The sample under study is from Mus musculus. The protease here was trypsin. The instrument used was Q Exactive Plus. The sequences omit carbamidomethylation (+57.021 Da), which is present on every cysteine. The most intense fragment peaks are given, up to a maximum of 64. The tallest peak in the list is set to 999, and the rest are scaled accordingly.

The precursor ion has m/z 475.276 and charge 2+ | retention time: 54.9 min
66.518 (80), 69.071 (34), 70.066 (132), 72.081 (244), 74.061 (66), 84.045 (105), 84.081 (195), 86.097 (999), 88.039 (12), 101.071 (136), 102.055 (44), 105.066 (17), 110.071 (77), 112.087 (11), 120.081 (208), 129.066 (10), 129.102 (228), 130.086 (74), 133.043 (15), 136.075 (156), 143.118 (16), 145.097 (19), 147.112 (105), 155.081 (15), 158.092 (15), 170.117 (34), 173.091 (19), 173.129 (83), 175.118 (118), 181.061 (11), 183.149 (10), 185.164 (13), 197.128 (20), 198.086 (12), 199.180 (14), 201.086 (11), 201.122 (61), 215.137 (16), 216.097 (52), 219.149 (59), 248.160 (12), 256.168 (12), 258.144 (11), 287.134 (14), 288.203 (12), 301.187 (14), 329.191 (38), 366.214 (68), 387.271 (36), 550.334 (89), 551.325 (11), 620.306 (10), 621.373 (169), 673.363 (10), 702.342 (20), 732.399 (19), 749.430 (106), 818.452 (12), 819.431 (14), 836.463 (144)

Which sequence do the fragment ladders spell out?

The neutral mass is 948.537 Da for the 2+ precursor at m/z 475.276.

From the C-terminus, the y series, with water plus one proton (19.018) as its origin:
y1 175.118: +156.100 = R
y2 288.203: +113.085 = L/I
y3 387.271: +99.068 = V
y4 550.334: +163.063 = Y
y5 621.373: +71.039 = A
y6 749.430: +128.057 = Q
y7 836.463: +87.033 = S
From the final y ion to the whole peptide (MH+): 113.08 = L/I

Record: peptide ISQAYVIR, matched; mass 948.539 Da, calculated. Note that the steps do not separate L from I.

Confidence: confident
Assignments:
  175.118 y1
  288.203 y2
  387.271 y3
  550.334 y4
  621.373 y5
  749.430 y6
  836.463 y7
  201.122 b2
  158.092 y1-NH3
  732.399 y6-NH3
  818.452 y7-H2O
  819.431 y7-NH3
  173.129 a2
  301.187 a3
  198.086 int(SQ-H2O)
  216.097 int(SQ)
  287.134 int(SQA)
  72.081 immonium V
  84.045 immonium Q-NH3
  86.097 immonium L/I
  101.071 immonium Q
  112.087 immonium R-NH3
  136.075 immonium Y